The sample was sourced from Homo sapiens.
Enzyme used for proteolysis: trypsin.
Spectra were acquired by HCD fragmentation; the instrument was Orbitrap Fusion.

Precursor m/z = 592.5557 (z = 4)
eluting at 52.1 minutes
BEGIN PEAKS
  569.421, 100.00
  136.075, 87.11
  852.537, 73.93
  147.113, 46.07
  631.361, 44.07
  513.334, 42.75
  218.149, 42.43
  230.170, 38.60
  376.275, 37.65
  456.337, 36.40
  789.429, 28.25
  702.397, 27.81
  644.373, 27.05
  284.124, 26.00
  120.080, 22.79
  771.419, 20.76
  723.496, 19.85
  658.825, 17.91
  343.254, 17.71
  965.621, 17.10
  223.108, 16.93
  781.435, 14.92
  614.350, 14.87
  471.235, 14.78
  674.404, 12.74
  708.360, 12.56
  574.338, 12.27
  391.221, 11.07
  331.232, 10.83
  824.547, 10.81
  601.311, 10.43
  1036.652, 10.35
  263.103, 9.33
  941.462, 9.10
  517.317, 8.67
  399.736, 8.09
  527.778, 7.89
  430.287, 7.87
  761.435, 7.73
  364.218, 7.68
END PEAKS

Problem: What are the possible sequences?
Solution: [TMT6plex]-SLSGGASYVDFLC[Carbamidomethyl]HMHK[TMT6plex]
Conf.: 0.99

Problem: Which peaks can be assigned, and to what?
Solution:
ion	m/z
y(1)	376.275
y(2)	513.334
y(3)	644.373
y(4)	781.435
y(4)^2+	391.221
y(5)	941.462
y(5)^2+	471.235
y(6)^2+	527.778
y(7)^2+	601.311
y(8)^2+	658.825
y(9)^2+	708.360
b(2)	430.287
b(3)	517.317
b(4)	574.338
b(5)	631.361
b(6)	702.397
b(7)	789.429
b(7)-H2O	771.419
a(6)	674.404
a(7)	761.435
int. DF	263.103
imm F	120.080
imm Y	136.075
whole tag	230.170

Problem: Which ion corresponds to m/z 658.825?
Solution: At m/z 658.825 the ion is y(8)^2+, which denotes the last 8 residues (DFLCHMHK), charge 2+.

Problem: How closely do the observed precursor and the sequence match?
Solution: With a calculated m/z of 592.5552, the error comes to +0.8 ppm.

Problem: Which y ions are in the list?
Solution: y1, y2, y3, y4, y5, y6, y7, y8 and y9.